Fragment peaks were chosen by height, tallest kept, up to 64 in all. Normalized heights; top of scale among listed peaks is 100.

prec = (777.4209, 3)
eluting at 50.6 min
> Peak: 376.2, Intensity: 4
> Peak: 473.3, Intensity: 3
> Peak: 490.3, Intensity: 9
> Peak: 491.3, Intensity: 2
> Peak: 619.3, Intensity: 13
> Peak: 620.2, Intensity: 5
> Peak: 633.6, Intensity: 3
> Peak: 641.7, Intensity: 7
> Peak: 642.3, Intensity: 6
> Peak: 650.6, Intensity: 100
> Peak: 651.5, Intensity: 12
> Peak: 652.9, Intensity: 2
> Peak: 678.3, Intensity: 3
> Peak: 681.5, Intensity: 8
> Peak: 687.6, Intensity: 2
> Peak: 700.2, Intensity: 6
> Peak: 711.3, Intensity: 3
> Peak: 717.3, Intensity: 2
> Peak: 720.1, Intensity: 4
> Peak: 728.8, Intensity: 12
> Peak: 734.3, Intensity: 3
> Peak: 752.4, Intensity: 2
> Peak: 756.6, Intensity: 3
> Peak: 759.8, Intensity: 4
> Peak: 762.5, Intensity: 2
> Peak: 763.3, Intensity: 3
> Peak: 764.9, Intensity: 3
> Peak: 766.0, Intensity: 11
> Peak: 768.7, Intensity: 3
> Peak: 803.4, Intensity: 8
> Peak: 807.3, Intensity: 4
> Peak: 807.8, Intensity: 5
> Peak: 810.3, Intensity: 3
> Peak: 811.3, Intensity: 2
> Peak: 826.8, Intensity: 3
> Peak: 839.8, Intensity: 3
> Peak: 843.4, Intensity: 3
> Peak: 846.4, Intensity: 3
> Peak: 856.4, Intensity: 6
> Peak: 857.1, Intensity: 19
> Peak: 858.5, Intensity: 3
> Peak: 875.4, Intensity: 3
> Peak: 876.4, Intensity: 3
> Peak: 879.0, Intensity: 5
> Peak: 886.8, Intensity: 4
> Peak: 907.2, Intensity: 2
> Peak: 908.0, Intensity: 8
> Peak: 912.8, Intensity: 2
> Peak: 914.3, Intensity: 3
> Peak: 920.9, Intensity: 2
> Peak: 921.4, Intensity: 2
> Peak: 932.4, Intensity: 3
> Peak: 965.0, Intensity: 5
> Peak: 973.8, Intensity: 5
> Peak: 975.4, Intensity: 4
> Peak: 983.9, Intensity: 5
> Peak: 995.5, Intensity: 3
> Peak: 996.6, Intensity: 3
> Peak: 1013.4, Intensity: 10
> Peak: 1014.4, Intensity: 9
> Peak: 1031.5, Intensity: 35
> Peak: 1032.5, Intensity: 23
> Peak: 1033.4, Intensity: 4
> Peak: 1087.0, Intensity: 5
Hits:
- TGLLSSSAASGVPQVENLENK(tmt) - 0.99
PTMs: a TMT 6/10/11-plex tag on K21
Molecular formula: C96[13C]4H169N26[15N]O36
Calculated mass: 2329.2328 Da
Precursor error: +3.5 ppm
Backbone bonds with an ion: 9 of 20
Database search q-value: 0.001
Protein: Argininosuccinate synthase (argG, P0A6E4)
Protein positions: 425-445
Neutral mass: 2329.241 Da
Order not fixed by the main ion series: T1-A8, A9-S10, P13-V15, N17-L18
Explained peaks: 650.6 = y9^2; 1031.5 = b12; 1032.5 = b12 isotope; 619.3 = y3; 728.8 = y11^2; 1013.4 = b12-H2O; 490.3 = y2; 620.2 = y3 isotope; 376.2 = y1; 975.4 = y6; 875.4 = b10; 846.4 = y5; 932.4 = b11; 491.3 = y2 isotope; 717.3 = b8

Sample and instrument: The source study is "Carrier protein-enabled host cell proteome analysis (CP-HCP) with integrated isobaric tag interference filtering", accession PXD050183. The biological material was derived from Escherichia coli. The sample: strain: DH5-alpha; material: cell lysate digest; medium: LB broth. The protease here was trypsin. Recorded with CID fragmentation (instrument: Orbitrap Fusion). Fragment masses are of low resolution, good to about 0.5 m/z.